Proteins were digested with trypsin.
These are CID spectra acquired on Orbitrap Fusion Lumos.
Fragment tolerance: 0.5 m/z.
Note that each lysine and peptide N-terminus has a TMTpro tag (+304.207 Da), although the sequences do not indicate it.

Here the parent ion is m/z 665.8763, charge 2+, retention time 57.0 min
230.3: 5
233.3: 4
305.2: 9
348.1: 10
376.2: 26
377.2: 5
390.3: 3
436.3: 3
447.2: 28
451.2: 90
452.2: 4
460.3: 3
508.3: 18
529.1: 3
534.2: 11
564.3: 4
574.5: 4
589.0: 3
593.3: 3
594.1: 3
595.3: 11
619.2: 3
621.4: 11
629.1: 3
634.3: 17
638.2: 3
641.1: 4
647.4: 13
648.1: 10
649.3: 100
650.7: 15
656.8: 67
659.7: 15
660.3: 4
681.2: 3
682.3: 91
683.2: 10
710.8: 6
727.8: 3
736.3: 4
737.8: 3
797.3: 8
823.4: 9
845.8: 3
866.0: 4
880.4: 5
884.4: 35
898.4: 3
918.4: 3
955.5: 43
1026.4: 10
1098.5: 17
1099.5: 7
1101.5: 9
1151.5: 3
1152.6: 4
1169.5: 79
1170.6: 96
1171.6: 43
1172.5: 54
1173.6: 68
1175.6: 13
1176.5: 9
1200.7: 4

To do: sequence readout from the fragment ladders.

Converting the precursor at m/z 665.8763 (2+) to neutral mass gives 1329.738 Da.

y-ion ladder, read starting at the C-terminus, from H2O plus a proton (19.018):
y1 451.2: +432.2 = K(+304.21)
y2 508.3: +57.1 = G
y3 595.3: +87.0 = S
y4 682.3: +87.0 = S
y5 797.3: +115.0 = D
y6 898.4: +101.1 = T
Beyond the last y ion, up to the whole peptide (MH+): 432.3 = Q with the terminal +304.21

We read the b series from the N-terminus, starting from a proton (1.007):
b2 534.2: +533.2 = a gap that fits D + N, or Q + T, after taking off the terminal +304.21 (order open)
b3 649.3: +115.1 = D
b4 736.3: +87.0 = S
b5 823.4: +87.1 = S
Final b -> MH+ less water: 489.3 = a gap that fits G + K(+304.21) (order open)

The peptide assignment is QTDSSGK, for which the calculated mass is 1329.739 Da.

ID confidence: near certain
Annotation: 451.2 = y1, 452.2 = y1 iso1, 508.3 = y2, 534.2 = b2, 595.3 = y3, 621.4 = a3, 649.3 = b3, 656.8 = parent-H2O^2, 682.3 = y4, 683.2 = y4 iso1, 736.3 = b4, 797.3 = y5, 823.4 = b5, 898.4 = y6